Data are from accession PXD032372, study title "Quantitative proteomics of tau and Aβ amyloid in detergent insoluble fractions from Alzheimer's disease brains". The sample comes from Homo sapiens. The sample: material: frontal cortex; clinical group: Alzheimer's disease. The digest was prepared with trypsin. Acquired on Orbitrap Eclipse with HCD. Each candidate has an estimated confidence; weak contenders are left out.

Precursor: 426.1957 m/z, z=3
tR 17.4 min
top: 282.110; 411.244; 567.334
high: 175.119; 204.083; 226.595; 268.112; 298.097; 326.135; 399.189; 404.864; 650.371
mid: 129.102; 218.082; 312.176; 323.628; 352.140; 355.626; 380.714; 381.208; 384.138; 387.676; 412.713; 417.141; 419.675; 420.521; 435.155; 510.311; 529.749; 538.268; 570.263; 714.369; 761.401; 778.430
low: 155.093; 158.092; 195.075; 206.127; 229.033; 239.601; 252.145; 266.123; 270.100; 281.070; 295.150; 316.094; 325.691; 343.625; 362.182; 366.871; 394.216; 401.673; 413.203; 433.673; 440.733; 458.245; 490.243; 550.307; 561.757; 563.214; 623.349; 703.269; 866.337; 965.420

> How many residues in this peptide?
10 residues long.

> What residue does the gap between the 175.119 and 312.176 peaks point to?
The spacing comes out at 137.057. That corresponds to histidine (H), residue mass 137.059.

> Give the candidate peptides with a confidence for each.
HC[Carbamidomethyl]HQM[Oxidation]GVVHR - confident, 99%

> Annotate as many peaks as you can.
567.33 → y5
411.24 → y3
282.11 → b4^2
175.12 → y1
404.86 → parent-64^3
298.10 → b2
650.37 → y6-64
417.14 → b3-18
435.16 → b3
312.18 → y2
384.14 → b6^2
510.31 → y4
355.63 → b5^2
420.52 → parent-17^3
714.37 → y6
570.26 → y9^2
778.43 → y7-64
218.08 → b3^2
413.20 → y7-17^2
563.21 → b4
295.15 → y2-17
206.13 → y3^2
550.31 → y5-17
270.10 → a2
433.67 → b7^2
490.24 → y8^2
561.76 → y9-17^2
394.22 → y3-17
458.25 → y8-64^2
158.09 → y1-17
703.27 → b6-64
266.12 → int HQ
866.34 → b7

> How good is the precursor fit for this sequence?
Taking 426.1977 as the calculated m/z, the error equals -4.7 ppm.

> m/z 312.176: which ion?
The peak at m/z 312.176 is y2: the last 2 residues (HR), charge 1+.

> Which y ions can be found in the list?
y1, y2, y3, y4, y5, y6, y8 and y9.